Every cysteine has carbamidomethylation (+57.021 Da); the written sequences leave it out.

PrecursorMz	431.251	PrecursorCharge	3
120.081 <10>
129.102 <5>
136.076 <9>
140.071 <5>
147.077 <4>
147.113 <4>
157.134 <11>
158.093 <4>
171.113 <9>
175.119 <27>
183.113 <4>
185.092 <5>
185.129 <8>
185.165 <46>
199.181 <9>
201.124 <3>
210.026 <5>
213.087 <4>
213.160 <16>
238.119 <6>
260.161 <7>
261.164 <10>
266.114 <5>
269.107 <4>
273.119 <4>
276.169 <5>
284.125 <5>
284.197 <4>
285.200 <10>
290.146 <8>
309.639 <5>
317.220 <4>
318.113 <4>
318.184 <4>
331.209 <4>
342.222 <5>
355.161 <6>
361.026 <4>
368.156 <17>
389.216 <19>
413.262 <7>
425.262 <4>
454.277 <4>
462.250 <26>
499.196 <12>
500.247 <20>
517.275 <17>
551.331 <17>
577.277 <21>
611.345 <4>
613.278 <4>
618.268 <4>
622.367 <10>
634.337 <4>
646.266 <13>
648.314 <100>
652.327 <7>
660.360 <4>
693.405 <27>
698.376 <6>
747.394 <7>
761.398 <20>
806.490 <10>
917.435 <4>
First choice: ETAAIIAAPHGLK
Reliability: 0.90
Modified residues: none; Theoretical neutral mass: 1290.7296 Da; Neutral mass: 1290.731 Da; Residues the ladder does not order: E1-I5, G11-L12
Annotation:
* 147.113 = y1+
* 317.220 = y3+
* 454.277 = y4+
* 551.331 = y5+
* 276.169 = y5++
* 622.367 = y6+
* 693.405 = y7+
* 806.490 = y8+
* 129.102 = y1-H2O+
* 213.087 = b2-H2O+
* 284.125 = b3-H2O+
* 355.161 = b4-H2O+
Probably co-isolated: VLADMVGR/2 at m/z 430.74, with y1+ 175.119, b2+ 213.160, b3+ 284.197, y3+ 331.209, y4+ 462.250, y5+ 577.277, y6+ 648.314, y7+ 761.398

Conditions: Biological source: Moorella thermoacetica ATCC 39073. Proteomics of the Moorella thermoacetica-CdS photosynthetic biohybrid system, aiming to clarify electron transport, CO2 fixation and energy production. Experimental condition: strain: ATCC 39073. Digestion enzyme: trypsin. Which instrument and fragmentation? Orbitrap Fusion Lumos and HCD.